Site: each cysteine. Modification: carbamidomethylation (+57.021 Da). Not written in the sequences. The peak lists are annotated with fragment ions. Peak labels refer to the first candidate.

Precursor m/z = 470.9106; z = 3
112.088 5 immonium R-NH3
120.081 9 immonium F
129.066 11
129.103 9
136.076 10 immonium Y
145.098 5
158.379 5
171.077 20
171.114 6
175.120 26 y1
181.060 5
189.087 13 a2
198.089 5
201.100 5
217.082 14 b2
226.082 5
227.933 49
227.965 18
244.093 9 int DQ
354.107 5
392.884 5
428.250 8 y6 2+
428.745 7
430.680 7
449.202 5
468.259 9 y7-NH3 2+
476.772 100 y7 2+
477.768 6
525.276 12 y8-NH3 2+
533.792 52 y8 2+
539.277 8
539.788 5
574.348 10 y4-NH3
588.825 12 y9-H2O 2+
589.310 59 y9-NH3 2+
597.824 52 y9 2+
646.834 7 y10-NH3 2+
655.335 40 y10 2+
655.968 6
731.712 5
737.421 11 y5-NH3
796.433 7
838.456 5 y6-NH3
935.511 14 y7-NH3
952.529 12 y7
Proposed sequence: TDQNPTYFLRR, 99%
Calculated monoisotopic mass: 1409.7052 Da
Error: +3.4 ppm
Explained intensity: 70%
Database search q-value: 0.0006
Measured neutral mass: 1409.710 Da

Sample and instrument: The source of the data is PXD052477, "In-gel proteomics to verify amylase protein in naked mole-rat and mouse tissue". Organisms in this study: Mus musculus and Heterocephalus glaber. Protease: trypsin. Instrument: Orbitrap Exploris 480 (fragmentation by HCD).